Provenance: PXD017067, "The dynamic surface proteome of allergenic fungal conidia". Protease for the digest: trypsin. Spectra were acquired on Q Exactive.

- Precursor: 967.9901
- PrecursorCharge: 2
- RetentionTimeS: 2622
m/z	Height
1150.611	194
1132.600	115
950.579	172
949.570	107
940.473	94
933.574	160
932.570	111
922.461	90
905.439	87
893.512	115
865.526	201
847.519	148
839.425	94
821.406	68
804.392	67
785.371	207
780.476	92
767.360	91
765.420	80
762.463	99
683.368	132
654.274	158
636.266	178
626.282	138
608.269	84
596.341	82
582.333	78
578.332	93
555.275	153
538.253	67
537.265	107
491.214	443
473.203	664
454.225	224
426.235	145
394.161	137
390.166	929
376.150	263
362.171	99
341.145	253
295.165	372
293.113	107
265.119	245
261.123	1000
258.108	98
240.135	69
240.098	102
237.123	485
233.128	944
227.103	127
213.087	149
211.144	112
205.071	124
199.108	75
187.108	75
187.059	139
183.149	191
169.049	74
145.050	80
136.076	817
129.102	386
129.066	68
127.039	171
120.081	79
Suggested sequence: EQKPENITPIPYETYI
Estimated probability: 90%
Elemental formula: C89H135N19O29 | Monoisotopic mass: 1933.9673 Da | Error: -0.9 ppm | Intensity explained: 18% | Bonds covered: 5 of 15 | Stretches of unproven order: E1-Q2, K3-I7, P9-I10, P11-T14, Y15-I16
What each peak is: 136.076 imm(Y) | 240.098 b(2)-H2O | 258.108 b(2) | 295.165 y(2) | 767.360 y(6)-H2O | 785.371 y(6) | 839.425 b(7) | 922.461 b(8)-H2O | 940.473 b(8) | 1132.600 b(10)-H2O | 1150.611 b(10)